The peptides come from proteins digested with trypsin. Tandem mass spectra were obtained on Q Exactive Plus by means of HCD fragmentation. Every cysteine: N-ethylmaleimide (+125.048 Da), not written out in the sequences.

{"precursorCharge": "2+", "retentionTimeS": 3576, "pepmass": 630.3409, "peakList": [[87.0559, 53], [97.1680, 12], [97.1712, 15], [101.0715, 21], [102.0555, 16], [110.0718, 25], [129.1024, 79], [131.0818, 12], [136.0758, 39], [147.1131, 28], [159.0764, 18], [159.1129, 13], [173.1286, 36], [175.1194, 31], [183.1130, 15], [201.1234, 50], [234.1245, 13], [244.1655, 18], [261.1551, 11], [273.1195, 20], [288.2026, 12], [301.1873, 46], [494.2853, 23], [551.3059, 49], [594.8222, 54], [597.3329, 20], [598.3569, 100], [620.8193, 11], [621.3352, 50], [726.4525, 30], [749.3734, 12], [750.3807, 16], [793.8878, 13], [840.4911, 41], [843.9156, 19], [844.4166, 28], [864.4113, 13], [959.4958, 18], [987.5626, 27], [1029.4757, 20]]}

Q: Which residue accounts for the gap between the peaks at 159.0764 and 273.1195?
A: For a gap of 114.0431, the match is asparagine (N), with residue mass 114.0429.

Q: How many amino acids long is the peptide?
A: Peptide length = 12 residues.

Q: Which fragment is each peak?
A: 147.11 y1 +K | 244.17 y2 +P | 301.19 y3 +G | 598.36 y6 +PSI | 726.45 y7 +K | 840.49 y8 +N | 987.56 y9 +F | 494.29 y9 2+ | 551.31 y10 2+ +N | 594.82 y11 2+ +S | 159.08 b2 +AS | 273.12 b3 +N | 959.50 b9 | 129.10 y1-H2O | 131.08 a2 | 621.34 precursor-H2O 2+ | 173.13 int. SI-CO | 183.11 int. SI-H2O | 201.12 int. SI | 87.06 imm. N

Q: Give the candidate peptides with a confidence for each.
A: ASNFNKPSIGPK
Confidence: 99%

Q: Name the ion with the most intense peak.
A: The identity of the m/z 598.3569 peak is y6: the last 6 residues (PSIGPK), charge 1+.

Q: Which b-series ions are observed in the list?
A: b2, b3 and b9.